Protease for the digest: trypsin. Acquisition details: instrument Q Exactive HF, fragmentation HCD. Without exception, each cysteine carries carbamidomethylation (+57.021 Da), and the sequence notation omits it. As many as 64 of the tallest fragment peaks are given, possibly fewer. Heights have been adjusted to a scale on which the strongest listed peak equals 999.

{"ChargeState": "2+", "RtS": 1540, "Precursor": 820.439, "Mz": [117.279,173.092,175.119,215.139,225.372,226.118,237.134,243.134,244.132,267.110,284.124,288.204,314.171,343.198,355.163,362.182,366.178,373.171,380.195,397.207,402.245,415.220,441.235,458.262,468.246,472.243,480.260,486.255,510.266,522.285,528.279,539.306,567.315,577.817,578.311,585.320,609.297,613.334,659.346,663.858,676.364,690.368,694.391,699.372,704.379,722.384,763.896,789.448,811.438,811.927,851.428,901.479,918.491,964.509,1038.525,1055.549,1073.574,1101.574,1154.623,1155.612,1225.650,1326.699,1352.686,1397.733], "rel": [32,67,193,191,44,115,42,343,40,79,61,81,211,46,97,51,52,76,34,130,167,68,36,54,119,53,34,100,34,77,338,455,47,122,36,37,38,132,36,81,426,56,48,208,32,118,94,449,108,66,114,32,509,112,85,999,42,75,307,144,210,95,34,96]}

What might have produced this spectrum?
1. LEATAVHELHHNLR | 99%

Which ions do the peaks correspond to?
| m/z | ion |
|---|---|
| 173.092 | AT internal |
| 175.119 | y1 |
| 215.139 | a2 |
| 237.134 | VH internal |
| 243.134 | b2 |
| 267.110 | HE internal |
| 288.204 | y2 |
| 314.171 | b3 |
| 343.198 | ATAV internal |
| 362.182 | HEL-H2O internal |
| 366.178 | VHE internal |
| 373.171 | EATA internal |
| 380.195 | HEL internal |
| 397.207 | b4-H2O |
| 402.245 | y3 |
| 415.220 | b4 |
| 458.262 | a5 |
| 468.246 | b5-H2O |
| 486.255 | b5 |
| 522.285 | y4-NH3 |
| 528.279 | y8 2+ |
| 539.306 | y4 |
| 567.315 | b6-H2O |
| 577.817 | y9 2+ |
| 585.320 | b6 |
| 613.334 | y10 2+ |
| 659.346 | y5-NH3 |
| 663.858 | y11 2+ |
| 676.364 | y5 |
| 690.368 | y12-H2O 2+ |
| 694.391 | a7 |
| 699.372 | y12 2+ |
| 704.379 | b7-H2O |
| 722.384 | b7 |
| 763.896 | y13 2+ |
| 789.448 | y6 |
| 811.438 | precursor-H2O 2+ |
| 811.927 | precursor-NH3 2+ |
| 851.428 | b8 |
| 918.491 | y7 |
| 964.509 | b9 |
| 1038.525 | y8-NH3 |
| 1055.549 | y8 |
| 1073.574 | a10 |
| 1101.574 | b10 |
| 1154.623 | y9 |
| 1225.650 | y10 |
| 1326.699 | y11 |
| 1352.686 | b12 |
| 1397.733 | y12 |

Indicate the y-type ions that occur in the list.
y1, y2, y3, y4, y5, y6, y7, y8, y9, y10, y11, y12 and y13.